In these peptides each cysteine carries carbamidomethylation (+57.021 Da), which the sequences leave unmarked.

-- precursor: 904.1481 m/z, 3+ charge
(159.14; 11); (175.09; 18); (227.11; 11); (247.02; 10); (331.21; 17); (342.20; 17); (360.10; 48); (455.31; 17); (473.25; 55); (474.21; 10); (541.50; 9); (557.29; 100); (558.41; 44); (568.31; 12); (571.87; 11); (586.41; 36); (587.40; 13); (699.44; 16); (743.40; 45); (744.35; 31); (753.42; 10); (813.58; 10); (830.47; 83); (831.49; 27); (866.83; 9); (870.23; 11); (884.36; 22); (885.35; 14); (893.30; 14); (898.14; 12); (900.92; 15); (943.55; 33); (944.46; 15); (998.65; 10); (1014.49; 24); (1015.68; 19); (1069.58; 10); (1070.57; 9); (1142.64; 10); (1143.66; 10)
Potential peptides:
- MDILILGGAGQVGTELQALSWPEGVR 99%
Mods: none
Elemental formula: C120H196N32O37S
Theoretical neutral mass: 2709.4160 Da
Error: +2.4 ppm
Protein match: dTDP-4-dehydrorhamnose reductase (Mchl_2671, B7KNS2)
Position in protein: 1-26
Precursor neutral mass: 2709.422 Da
Assigned peaks: 175.09: y1+, 331.21: y3+, 557.29: y5+, 743.40: y6+, 830.47: y7+, 943.55: y8+, 1014.49: y9+, 1142.64: y10+, 571.87: y10++, 247.02: b2+, 360.10: b3+, 473.25: b4+, 586.41: b5+, 699.44: b6+, 813.58: b8+, 1069.58: b11+, 342.20: b3-H2O+, 455.31: b4-H2O+, 568.31: b5-H2O+, 884.36: b9+ or b18++, 898.14: parent-H2O+++, 159.14: imm W, 474.21: b4+ iso1, 558.41: y5+ iso1, 587.40: b5+ iso1, 831.49: y7+ iso1, 944.46: y8+ iso1, 1015.68: y9+ iso1

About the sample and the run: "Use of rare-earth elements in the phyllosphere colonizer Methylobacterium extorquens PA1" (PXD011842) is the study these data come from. Organism of origin: Methylorubrum extorquens PA1. Sample conditions: strain: PA1; material: bacterial cells. Cleavage enzyme: trypsin. The spectra come from Orbitrap Fusion, and fragmentation was by HCD. The fragment scans are low resolution (about ±0.5 m/z).